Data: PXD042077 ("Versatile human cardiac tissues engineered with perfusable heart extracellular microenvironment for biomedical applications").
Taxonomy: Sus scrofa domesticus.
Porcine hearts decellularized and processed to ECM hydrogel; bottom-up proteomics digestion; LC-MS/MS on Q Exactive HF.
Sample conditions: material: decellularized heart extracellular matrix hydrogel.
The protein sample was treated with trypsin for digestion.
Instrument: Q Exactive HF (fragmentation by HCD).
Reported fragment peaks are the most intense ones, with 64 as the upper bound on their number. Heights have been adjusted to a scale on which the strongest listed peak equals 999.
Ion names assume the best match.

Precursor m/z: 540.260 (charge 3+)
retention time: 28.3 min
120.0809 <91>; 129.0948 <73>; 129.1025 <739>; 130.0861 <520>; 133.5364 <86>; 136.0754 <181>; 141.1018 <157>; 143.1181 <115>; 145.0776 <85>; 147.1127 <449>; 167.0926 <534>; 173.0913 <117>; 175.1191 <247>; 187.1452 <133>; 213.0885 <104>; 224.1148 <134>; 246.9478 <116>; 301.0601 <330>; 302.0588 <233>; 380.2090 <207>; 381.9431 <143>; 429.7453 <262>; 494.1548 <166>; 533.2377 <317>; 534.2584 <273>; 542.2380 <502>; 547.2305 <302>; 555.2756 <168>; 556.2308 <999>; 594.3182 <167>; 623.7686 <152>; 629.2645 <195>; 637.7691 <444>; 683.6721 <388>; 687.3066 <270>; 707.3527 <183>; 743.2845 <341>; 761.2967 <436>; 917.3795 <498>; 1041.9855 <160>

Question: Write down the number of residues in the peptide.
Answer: 13 amino acid residues.

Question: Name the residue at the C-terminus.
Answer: It is lysine (K).

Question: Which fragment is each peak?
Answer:
147.1127 → y1+ +K
380.2090 → y6++
429.7453 → y7++ +V
761.2967 → b6+
917.3795 → b8+ +VG
556.2308 → b9++ +H(+57.02)
637.7691 → b10++ +Y
687.3066 → b11++ +V
129.1025 → y1-H2O+
130.0861 → y1-NH3+
743.2845 → b6-H2O+
547.2305 → b9-H2O++
173.0913 → a2+
534.2584 → p-H2O+++
136.0754 → Imm-Y

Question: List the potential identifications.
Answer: EAC(+57.02)REDVGH(+57.02)YVVK
Posterior probability: 90%

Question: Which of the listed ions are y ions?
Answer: y1, y6 and y7.

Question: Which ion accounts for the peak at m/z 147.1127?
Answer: m/z 147.1127 is assigned as y1+, that is, the last residue (K), charge 1+.